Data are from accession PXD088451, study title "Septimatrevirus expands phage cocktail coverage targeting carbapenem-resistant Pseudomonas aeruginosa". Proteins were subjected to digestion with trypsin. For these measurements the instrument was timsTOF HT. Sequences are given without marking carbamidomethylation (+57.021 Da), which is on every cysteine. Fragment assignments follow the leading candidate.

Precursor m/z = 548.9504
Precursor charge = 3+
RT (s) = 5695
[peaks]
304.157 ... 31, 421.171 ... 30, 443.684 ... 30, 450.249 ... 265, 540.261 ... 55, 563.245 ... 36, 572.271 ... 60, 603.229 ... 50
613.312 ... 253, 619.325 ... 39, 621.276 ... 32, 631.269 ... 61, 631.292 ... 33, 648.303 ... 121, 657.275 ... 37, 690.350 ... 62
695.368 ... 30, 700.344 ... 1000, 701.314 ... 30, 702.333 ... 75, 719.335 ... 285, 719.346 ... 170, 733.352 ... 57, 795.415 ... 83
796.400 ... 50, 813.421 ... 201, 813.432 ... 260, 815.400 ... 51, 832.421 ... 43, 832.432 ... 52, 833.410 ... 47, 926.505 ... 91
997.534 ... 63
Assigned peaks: 450.249 y3; 613.312 y4; 700.344 y5; 813.421 y6; 926.505 y7; 997.534 y8; 648.303 b6; 719.335 b7; 832.421 b8; 795.415 y6-H2O; 796.400 y6-NH3; 619.325 y10-NH3^2; 631.269 b6-NH3; 701.314 b7-H2O; 815.400 b8-NH3; 421.171 internal GSFE
First choice: VGSFEQALISYFQR
Confidence in the match: 0.90
PTMs: none; Chemical formula: C76H113N19O22; Precursor mass error: -0.8 ppm; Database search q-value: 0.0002; Measured neutral mass: 1643.829 Da